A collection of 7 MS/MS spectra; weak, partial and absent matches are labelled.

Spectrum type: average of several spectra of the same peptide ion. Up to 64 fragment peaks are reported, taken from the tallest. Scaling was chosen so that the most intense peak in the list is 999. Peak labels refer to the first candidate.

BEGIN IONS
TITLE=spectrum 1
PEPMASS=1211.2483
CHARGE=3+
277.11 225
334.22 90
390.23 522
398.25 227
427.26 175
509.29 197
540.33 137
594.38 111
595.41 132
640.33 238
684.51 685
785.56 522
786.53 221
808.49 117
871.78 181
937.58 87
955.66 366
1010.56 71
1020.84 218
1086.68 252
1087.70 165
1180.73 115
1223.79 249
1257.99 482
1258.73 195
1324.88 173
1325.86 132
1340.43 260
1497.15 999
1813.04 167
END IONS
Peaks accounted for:
* 684.51 = y6
* 785.56 = y7 +T
* 955.66 = y9 +AV
* 1086.68 = y10 +M
* 1223.79 = y11 +H
* 1324.88 = y12 +T
* 871.78 = y16++
* 1813.04 = y17 +A
* 1020.84 = y20++ +GGI
* 1257.99 = y25++
* 1497.15 = y29++
* 390.23 = b3 +IEM[Oxidation]
* 277.11 = b4++ +Y
* 640.33 = b5 +S
* 808.49 = b7 +PA
* 595.41 = b10++ +FYA
* 786.53 = y7 iso1
* 1087.70 = y10 iso1
* 1325.86 = y12 iso1
Best candidate: IEM[Oxidation]YSPAFYAAC[Carbamidomethyl]TAGGIASC[Carbamidomethyl]GLTHMAVTPLDLVK - 90%

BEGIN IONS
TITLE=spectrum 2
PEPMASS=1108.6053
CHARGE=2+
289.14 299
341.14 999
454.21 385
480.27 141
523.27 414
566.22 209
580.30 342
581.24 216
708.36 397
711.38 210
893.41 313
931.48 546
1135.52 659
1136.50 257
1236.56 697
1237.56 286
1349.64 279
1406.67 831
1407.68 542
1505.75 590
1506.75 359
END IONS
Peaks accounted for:
* 289.14 = y3 +AAK
* 523.27 = y5 +YA
* 708.36 = y7 +AN
* 893.41 = y9 +GQ
* 1135.52 = y12 +GNA
* 1236.56 = y13 +T
* 1349.64 = y14 +L
* 1406.67 = y15 +G
* 1505.75 = y16 +V
* 341.14 = b3 +IIN
* 454.21 = b4 +I
* 711.38 = b7 +ASV
* 1136.50 = y12 iso1
* 1237.56 = y13 iso1
* 1407.68 = y15 iso1
* 1506.75 = y16 iso1
Best candidate: IINIASVVGLTGNAGQANYAAAK - 99%

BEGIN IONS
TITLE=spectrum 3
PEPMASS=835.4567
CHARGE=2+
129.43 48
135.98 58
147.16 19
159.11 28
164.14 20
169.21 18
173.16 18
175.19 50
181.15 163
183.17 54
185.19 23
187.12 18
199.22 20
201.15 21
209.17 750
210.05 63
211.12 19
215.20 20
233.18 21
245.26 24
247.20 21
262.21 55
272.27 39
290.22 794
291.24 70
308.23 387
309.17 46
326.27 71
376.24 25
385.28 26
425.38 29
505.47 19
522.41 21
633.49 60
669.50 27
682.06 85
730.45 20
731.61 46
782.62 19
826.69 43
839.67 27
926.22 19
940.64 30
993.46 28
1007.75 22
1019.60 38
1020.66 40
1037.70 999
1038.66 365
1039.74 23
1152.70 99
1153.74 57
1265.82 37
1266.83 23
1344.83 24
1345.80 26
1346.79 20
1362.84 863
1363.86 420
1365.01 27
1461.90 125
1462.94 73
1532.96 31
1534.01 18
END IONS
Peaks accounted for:
* 175.19 = y1 +R
* 522.41 = y4 +FSL
* 669.50 = y5 +F
* 782.62 = y6 +L
* 839.67 = y7 +G
* 940.64 = y8 +T
* 1037.70 = y9 +P
* 1152.70 = y10 +D
* 1265.82 = y11 +I
* 1362.84 = y12 +P
* 682.06 = y12++
* 1461.90 = y13 +V
* 731.61 = y13++
* 1532.96 = y14 +A
* 209.17 = b2 +HA
* 308.23 = b3 +V
* 730.45 = b7
* 1019.60 = y9-H2O
* 1020.66 = y9-NH3
* 1344.83 = y12-H2O
* 1345.80 = y12-NH3
* 290.22 = b3-H2O
* 181.15 = a2
* 826.69 = prec-H2O++
* 1038.66 = y9 iso1
* 1153.74 = y10 iso1
* 1266.83 = y11 iso1
* 1346.79 = y12-NH3 iso1
* 1363.86 = y12 iso1
* 1462.94 = y13 iso1
* 1534.01 = y14 iso1
Best candidate: HAVPIDPTGLFFSLR - 99%

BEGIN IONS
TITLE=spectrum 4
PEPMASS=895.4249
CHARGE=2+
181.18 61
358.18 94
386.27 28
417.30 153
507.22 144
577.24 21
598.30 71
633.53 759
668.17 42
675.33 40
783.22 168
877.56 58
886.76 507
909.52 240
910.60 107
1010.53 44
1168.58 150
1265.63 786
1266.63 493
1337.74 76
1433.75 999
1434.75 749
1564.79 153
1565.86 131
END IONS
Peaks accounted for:
* 417.30 = y3 +LER
* 909.52 = y7
* 1168.58 = y10 +GSD
* 1265.63 = y11 +P
* 633.53 = y11++
* 1433.75 = y13 +PA
* 1564.79 = y14 +M
* 783.22 = y14++
* 1010.53 = b10
* 507.22 = b5-H2O
* 886.76 = prec-H2O++
* 910.60 = y7 iso1
* 1266.63 = y11 iso1
* 1434.75 = y13 iso1
* 1565.86 = y14 iso1
Best candidate: KPMPAPGSDEYAELER - 90%

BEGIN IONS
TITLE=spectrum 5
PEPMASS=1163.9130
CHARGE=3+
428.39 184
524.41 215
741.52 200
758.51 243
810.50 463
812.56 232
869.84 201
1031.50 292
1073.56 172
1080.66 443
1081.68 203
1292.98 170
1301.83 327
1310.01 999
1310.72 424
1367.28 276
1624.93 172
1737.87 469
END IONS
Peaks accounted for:
* 524.41 = y4
* 1080.66 = y10
* 869.84 = y16++
* 1031.50 = y19++ +PLI
* 1310.01 = y26++
* 1624.93 = y32++
* 758.51 = b8
* 741.52 = b8-NH3
* 812.56 = y15++ or y24+++
* 1081.68 = y10 iso1
Best candidate: GAIQTDTAINAGNSGGPLIDSYGHVIGVN[Deamidated]TATFTR - 40%; alternatively GAIQTDTAIN[Deamidated]AGNSGGPLIDSYGHVIGVNTATFTR - 10%; alternatively GAIQTDTAINAGN[Deamidated]SGGPLIDSYGHVIGVNTATFTR - 5%
Too few site-determining ions to place the modification firmly.

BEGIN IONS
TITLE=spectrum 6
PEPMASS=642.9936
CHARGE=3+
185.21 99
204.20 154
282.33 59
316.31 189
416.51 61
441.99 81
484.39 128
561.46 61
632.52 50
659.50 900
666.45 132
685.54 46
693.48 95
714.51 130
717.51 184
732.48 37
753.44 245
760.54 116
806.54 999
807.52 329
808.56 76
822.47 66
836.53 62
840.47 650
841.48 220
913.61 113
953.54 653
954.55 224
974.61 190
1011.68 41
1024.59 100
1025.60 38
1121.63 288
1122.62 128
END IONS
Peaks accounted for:
* 204.20 = y2 +GK
* 666.45 = y6
* 753.44 = y7 +S
* 840.47 = y8 +S
* 953.54 = y9 +L
* 1024.59 = y10 +A
* 1121.63 = y11 +P
* 561.46 = y11++
* 659.50 = b5
* 806.54 = b6 +M[Oxidation]
* 974.61 = b8 +PA
* 316.31 = y3-NH3
* 822.47 = y8-H2O
* 484.39 = a4
* 807.52 = b6 iso1
* 841.48 = y8 iso1
* 954.55 = y9 iso1
* 1025.60 = y10 iso1
* 1122.62 = y11 iso1
Best candidate: IREIFM[Oxidation]PALSSTMTEGK - 99%

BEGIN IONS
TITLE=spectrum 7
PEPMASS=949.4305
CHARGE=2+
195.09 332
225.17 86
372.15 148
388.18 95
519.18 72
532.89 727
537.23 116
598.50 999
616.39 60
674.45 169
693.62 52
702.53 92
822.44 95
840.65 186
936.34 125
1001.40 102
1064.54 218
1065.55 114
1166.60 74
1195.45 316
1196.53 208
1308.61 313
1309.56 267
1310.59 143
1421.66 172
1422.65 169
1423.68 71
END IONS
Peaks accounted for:
* 195.09 = b2 +GH
* 537.23 = b5 +GVW
* 674.45 = b6 +H
* 936.34 = b8 +FD
* 1064.54 = b9 +Q
* 532.89 = b9++
* 1195.45 = b10 +M
* 598.50 = b10++
* 1308.61 = b11 +L
* 1421.66 = b12 +L
* 840.65 = b14++ +EE
* 519.18 = b5-H2O
* 702.53 = b12-H2O++
* 1065.55 = b9 iso1
* 1196.53 = b10 iso1
* 1309.56 = b11 iso1
* 1422.65 = b12 iso1
Best candidate: GHGVWHFDQMLLEEEA - 99%

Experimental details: Organism: Zea mays. For these spectra the fragmentation method was HCD. Fragments were measured at unit resolution, so match them within 0.5 m/z.